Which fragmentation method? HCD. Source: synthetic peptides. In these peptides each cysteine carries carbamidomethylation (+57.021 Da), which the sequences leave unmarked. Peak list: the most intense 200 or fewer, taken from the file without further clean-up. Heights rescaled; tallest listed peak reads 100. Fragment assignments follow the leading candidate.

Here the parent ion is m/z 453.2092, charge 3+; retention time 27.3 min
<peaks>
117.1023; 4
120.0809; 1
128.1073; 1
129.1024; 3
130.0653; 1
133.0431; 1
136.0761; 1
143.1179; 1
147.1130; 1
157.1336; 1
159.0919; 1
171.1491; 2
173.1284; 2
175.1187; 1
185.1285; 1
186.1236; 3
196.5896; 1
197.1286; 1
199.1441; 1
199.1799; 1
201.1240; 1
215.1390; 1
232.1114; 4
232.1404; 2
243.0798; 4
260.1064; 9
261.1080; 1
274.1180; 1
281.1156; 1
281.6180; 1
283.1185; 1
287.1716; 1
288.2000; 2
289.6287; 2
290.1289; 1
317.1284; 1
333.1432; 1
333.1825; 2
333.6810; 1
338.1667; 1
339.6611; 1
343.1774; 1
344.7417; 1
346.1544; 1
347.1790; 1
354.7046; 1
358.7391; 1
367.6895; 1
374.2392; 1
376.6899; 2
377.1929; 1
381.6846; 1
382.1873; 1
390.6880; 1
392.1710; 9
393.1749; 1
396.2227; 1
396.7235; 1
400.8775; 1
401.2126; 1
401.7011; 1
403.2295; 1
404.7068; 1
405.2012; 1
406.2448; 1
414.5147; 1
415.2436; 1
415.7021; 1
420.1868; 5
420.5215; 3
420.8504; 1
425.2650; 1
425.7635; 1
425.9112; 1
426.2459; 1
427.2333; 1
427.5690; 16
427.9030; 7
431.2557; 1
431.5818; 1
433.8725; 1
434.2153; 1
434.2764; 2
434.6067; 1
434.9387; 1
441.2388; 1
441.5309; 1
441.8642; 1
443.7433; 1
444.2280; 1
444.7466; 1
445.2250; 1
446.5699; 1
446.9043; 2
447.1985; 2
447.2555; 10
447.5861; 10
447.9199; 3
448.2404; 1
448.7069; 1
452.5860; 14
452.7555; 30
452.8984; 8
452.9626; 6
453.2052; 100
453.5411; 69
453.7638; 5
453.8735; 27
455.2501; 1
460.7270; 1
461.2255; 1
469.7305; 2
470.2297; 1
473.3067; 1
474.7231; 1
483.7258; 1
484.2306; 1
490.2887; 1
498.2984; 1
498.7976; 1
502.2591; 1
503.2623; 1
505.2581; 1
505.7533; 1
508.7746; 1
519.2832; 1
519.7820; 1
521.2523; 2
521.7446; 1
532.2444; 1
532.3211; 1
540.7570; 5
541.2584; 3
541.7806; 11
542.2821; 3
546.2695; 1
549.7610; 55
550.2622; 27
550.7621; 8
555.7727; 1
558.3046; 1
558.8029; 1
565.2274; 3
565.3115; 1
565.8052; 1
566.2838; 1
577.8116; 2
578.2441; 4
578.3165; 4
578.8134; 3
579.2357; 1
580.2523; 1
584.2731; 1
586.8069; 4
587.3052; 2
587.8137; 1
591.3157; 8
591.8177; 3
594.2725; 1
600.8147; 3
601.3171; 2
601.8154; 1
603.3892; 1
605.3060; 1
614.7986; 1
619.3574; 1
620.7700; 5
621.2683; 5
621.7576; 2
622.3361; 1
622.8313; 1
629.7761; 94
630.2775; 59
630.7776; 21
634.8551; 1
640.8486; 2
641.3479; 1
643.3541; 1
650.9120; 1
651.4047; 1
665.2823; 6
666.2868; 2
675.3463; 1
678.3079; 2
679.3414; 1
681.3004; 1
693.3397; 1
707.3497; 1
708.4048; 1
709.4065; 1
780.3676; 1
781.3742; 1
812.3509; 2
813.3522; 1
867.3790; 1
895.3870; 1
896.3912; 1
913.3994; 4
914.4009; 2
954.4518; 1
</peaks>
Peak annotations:
immonium F: 120.0809
immonium C(cam): 133.0431
immonium W: 159.0919
y_1: 175.1187
int. GK: 186.1236
y_3^2: 196.5896
a_2: 232.1114
y_2: 232.1404
b_2: 260.1064
b_2 isotope: 261.1080
int. SW: 274.1180
y_4-17^2: 281.1156
y_4-17^2 isotope: 281.6180
int. GKT: 287.1716
y_4^2: 289.6287
y_4^2 isotope: 290.1289
b_3: 317.1284
y_5^2: 333.1432
b_6-18^2: 338.1667
int. CGK: 346.1544
b_7-18^2: 381.6846
b_7-18^2 isotope: 382.1873
b_7^2: 390.6880
y_3: 392.1710
y_3 isotope: 393.1749
y_10^3: 420.1868
y_10^3 isotope: 420.5215
b_4: 445.2250
int. CGKT: 447.1985
b_8-18^2: 474.7231
b_8^2: 483.7258
b_8^2 isotope: 484.2306
y_8^2: 521.2523
y_9-18^2: 540.7570
y_9-18^2 isotope: 541.2584
b_5: 546.2695
y_9^2: 549.7610
y_9^2 isotope: 550.2622
y_9^2 2nd isotope: 550.7621
y_4: 578.2441
y_10-18^2: 620.7700
y_10-17^2: 621.2683
y_10^2: 629.7761
y_10^2 isotope: 630.2775
y_10^2 2nd isotope: 630.7776
y_5: 665.2823
y_5 isotope: 666.2868
b_6: 693.3397
b_7: 780.3676
b_7 isotope: 781.3742
y_6: 812.3509
y_6 isotope: 813.3522
y_7-18: 895.3870
y_7-18 isotope: 896.3912
y_7: 913.3994
y_7 isotope: 914.4009
Proposed peptide: VCGKTFSWCGR
P(correct): 99%
Other possibilities: nothing close
Mods: only the fixed ones
Calculated monoisotopic mass: 1356.6067 Da
Error: -0.7 ppm
Backbone bonds with an ion: 10 of 10
Observed mass: 1356.606 Da